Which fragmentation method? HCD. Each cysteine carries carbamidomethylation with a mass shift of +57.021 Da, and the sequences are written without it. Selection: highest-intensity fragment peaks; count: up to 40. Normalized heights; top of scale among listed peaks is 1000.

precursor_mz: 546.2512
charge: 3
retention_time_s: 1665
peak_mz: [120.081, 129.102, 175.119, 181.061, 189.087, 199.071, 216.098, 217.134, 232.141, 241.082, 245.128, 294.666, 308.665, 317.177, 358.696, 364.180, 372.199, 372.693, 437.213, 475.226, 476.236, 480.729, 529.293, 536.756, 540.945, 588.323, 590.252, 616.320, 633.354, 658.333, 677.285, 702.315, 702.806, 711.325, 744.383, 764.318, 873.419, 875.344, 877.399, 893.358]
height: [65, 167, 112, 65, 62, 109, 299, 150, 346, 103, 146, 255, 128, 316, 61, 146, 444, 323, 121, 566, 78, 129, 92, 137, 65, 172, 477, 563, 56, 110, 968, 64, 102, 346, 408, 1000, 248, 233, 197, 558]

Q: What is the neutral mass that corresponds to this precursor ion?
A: Using (m/z − 1.00728) × 3, the mass is 1635.732 Da.

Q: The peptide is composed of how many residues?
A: Number of residues: 14.

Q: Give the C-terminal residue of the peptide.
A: Arginine, written R.

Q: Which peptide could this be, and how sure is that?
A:
#1 SQRPFQESSDNEGR [confident]

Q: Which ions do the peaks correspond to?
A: 175.119 = y1; 232.141 = y2; 475.226 = y4; 590.252 = y5; 677.285 = y6; 764.318 = y7; 893.358 = y8; 711.325 = y12²⁺; 216.098 = b2; 372.199 = b3; 616.320 = b5; 308.665 = b5²⁺; 744.383 = b6; 372.693 = b6²⁺; 873.419 = b7; 437.213 = b7²⁺; 480.729 = b8²⁺; 875.344 = y8-H2O; 702.315 = y12-H2O²⁺; 702.806 = y12-NH3²⁺; 199.071 = b2-NH3; 364.180 = b6-NH3²⁺; 588.323 = a5; 217.134 = internal PF-CO; 245.128 = internal PF; 120.081 = Imm-F

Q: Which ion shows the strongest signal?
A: Peak at m/z 764.318, assigned y7: the last 7 residues (SSDNEGR), charge 1+.